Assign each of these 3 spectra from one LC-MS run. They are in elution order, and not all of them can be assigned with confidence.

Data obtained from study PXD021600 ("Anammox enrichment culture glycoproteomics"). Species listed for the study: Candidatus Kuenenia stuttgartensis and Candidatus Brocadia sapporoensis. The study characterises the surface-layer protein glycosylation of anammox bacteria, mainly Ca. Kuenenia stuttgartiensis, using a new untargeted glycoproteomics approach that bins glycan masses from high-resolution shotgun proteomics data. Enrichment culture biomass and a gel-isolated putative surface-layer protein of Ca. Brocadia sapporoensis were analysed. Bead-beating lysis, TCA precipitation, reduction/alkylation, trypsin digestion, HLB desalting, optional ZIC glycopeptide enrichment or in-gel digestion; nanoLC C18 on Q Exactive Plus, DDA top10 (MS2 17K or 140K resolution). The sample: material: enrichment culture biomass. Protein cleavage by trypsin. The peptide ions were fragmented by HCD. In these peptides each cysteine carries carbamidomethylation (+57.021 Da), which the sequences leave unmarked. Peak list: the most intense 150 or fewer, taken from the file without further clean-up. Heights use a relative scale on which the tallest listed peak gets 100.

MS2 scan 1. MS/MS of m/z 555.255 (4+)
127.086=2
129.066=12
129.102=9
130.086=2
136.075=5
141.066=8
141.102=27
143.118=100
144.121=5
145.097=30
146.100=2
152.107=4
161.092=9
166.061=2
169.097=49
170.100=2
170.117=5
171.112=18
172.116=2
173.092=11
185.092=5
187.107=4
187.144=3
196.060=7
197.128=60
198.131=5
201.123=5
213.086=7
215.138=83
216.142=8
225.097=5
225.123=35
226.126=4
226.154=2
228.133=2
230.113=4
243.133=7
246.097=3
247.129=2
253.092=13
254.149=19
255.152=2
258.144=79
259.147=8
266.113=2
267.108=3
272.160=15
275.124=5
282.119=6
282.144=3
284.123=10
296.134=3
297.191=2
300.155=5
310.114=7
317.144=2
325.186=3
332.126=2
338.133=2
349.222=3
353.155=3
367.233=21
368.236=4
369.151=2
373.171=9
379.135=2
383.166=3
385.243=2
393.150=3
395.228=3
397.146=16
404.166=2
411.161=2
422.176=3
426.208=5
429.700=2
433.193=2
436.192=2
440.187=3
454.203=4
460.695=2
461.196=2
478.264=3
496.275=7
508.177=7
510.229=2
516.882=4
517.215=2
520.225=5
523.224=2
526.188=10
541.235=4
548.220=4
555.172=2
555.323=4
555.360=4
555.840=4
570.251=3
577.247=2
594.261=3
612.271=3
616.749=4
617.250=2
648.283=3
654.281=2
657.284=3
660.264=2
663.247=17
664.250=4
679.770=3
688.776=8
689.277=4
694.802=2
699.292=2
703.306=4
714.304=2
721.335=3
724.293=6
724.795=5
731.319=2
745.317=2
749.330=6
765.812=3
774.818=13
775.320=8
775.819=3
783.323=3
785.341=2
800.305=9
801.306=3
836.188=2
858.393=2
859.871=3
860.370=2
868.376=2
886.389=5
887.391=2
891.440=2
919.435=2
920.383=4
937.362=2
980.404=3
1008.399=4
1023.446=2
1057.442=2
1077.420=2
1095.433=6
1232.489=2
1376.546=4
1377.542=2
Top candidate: ELGITAGSHSAHHHESGHDPAA
Confidence in the match: good, 90%
What each peak is:
y2	161.092
a2	215.138
a2 isotope	216.142
b2-H2O	225.123
b2-H2O isotope	226.126
internal TAG	230.113
b2	243.133
y3	258.144
y3 isotope	259.147
a3	272.160
y6-H2O²⁺	275.124
internal GSH	282.119
b3-H2O	282.144
internal DPA	284.123
internal HSA	296.134
b3	300.155
internal GHD	310.114
internal TAGS	317.144
y10³⁺	353.155
internal GSHS	369.151
y4	373.171
internal SHSA	383.166
internal LGIT	385.243
b4-H2O	395.228
internal SGHD	397.146
internal HHE	404.166
internal HESG	411.161
internal HSAH	433.193
y9²⁺	460.695
y9²⁺ isotope	461.196
b5-H2O	496.275
y5	510.229
y7	654.281
y14²⁺	745.317
y8	783.323
y9	920.383
y10	1057.442

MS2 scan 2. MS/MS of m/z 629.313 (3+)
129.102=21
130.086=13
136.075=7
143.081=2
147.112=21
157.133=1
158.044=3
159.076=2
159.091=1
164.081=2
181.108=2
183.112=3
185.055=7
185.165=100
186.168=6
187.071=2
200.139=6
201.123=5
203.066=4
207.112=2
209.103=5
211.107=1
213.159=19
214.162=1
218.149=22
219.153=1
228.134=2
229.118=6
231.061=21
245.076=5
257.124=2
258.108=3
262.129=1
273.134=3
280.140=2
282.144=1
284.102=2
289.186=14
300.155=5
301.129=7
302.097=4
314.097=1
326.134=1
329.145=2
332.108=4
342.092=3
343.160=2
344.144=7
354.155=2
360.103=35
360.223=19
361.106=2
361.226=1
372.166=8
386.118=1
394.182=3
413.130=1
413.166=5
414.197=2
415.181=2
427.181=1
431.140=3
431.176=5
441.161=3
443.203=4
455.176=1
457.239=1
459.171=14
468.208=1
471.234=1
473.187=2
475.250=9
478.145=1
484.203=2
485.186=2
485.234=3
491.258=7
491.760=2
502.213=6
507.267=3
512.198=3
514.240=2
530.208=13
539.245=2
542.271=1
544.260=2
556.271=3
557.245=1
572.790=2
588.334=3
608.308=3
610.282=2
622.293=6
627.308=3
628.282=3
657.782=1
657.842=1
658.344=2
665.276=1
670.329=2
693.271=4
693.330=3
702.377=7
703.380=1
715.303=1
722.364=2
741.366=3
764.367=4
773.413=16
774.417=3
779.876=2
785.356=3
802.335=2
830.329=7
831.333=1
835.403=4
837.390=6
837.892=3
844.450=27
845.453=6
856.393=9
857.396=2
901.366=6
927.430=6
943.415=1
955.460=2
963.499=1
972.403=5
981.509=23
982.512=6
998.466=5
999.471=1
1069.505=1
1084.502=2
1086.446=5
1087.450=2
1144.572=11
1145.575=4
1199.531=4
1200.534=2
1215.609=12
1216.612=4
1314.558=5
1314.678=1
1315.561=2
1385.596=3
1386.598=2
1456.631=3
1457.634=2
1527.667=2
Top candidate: VLN(+0.98)DEVAYHAANIDAAAK
Confidence in the match: firm, 98%
What each peak is:
y1-H2O	129.102
y1-NH3	130.086
immonium Y	136.075
internal AA	143.081
y1	147.112
internal DA-CO	159.076
internal HA-CO	181.108
a2	185.165
a2 isotope	186.168
internal DA	187.071
y2-H2O	200.139
y2-NH3	201.123
internal N(+0.98)D-CO	203.066
internal HA	209.103
b2	213.159
b2 isotope	214.162
y2	218.149
y2 isotope	219.153
internal NI	228.134
internal LN(+0.98)	229.118
internal N(+0.98)D	231.061
internal DE	245.076
internal AAN	257.124
internal DAA	258.108
internal YH-CO	273.134
internal HAA	280.140
internal EVA-H2O	282.144
y3	289.186
internal EVA	300.155
internal YH	301.129
internal DAAA	329.145
internal N(+0.98)DE-H2O	342.092
internal NID	343.160
internal LN(+0.98)D	344.144
internal N(+0.98)DE	360.103
y4	360.223
internal N(+0.98)DE isotope	361.106
y4 isotope	361.226
internal AYH	372.166
internal HAAN	394.182
internal ANID	414.197
internal DEVA	415.181
internal AYHA	443.203
y5-H2O	457.239
internal N(+0.98)DEV	459.171
internal VAYH	471.234
internal LN(+0.98)DE	473.187
y5	475.250
y10²⁺	491.258
y10²⁺ isotope	491.760
y11²⁺	572.790
y6	588.334
y12²⁺	608.308
y13²⁺	657.842
y13²⁺ isotope	658.344
y7	702.377
y7 isotope	703.380
y14²⁺	722.364
y8	773.413
y8 isotope	774.417
y15²⁺	779.876
y16²⁺	837.390
y16²⁺ isotope	837.892
y9	844.450
y9 isotope	845.453
y10-H2O	963.499
y10	981.509
y10 isotope	982.512
y11	1144.572
y11 isotope	1145.575
y12	1215.609
y12 isotope	1216.612
y13	1314.678

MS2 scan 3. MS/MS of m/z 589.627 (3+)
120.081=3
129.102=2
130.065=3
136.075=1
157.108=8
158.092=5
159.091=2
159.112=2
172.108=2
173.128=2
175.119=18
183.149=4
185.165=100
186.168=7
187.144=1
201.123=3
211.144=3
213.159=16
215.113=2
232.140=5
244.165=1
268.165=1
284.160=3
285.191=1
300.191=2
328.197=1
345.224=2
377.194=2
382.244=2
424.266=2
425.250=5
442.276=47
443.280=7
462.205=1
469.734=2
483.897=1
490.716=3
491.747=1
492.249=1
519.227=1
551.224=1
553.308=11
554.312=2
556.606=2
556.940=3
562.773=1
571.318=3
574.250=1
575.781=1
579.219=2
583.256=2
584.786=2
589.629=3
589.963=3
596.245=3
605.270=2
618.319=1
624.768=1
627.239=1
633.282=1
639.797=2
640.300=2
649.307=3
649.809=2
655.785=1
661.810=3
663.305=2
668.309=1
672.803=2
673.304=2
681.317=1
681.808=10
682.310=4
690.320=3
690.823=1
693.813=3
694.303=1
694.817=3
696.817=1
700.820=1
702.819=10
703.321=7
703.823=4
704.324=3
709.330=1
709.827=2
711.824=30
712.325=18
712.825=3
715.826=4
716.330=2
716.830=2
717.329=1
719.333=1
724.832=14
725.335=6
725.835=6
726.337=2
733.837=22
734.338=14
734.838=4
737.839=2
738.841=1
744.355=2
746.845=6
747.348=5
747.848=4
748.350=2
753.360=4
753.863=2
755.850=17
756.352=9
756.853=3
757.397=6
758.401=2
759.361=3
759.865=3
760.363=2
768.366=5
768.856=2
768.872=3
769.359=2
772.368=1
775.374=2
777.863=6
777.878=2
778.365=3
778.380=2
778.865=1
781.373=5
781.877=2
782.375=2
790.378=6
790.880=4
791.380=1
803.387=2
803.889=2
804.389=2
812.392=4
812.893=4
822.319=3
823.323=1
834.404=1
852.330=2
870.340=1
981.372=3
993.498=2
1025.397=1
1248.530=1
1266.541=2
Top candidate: none found